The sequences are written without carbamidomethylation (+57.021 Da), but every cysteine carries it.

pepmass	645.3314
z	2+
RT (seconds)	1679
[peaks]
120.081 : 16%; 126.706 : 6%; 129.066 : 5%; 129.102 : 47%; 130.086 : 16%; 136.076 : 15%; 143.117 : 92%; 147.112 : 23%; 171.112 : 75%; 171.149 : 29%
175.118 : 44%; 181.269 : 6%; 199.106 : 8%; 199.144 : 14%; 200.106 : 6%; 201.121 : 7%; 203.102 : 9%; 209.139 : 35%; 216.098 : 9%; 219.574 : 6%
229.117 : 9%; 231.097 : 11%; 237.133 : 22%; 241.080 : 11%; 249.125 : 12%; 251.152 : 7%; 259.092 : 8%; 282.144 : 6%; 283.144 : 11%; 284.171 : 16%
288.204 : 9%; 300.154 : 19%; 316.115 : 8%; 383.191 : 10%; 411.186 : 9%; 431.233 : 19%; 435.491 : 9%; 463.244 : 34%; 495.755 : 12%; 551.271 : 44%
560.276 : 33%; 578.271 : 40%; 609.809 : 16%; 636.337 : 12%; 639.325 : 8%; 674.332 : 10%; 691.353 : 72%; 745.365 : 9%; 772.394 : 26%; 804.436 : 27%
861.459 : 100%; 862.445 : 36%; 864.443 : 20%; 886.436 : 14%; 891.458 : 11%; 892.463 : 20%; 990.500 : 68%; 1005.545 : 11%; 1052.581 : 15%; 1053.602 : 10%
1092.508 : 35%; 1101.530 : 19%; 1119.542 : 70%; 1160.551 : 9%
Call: AVEEGLLDCKR (prob. 99%)
Modifications: only the fixed ones | Formula: C53H92N16O19S | Calculated monoisotopic mass: 1288.6445 Da | Precursor error: +2.9 ppm | Bond coverage: 9 of 10 | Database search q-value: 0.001 | Residues whose order the peaks leave open: C9-K10
Peak annotations: 143.12 (a2+); 171.11 (b2+); 175.12 (y1+); 201.12 (int. VE-CO); 229.12 (int. VE); 231.10 (int. EE-CO); 241.08 (int. EE-H2O); 259.09 (int. EE); 282.14 (b3-H2O+); 300.15 (b3+); 316.12 (int. EEG); 411.19 (b4-H2O+); 431.23 (y7++); 463.24 (y3+); 495.76 (y8++); 551.27 (y9-H2O++); 560.28 (y9++); 578.27 (y4+); 609.81 (y10++); 674.33 (y5-NH3+); 691.35 (y5+); 804.44 (y6+); 861.46 (y7+); 990.50 (y8+); 1101.53 (y9-H2O+); 1119.54 (y9+)

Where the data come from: Experimental condition: organism: Dichocoenia stokesii; material: coral nubbin (tissue with skeleton). Enzyme: trypsin. Acquired on Orbitrap Fusion Lumos.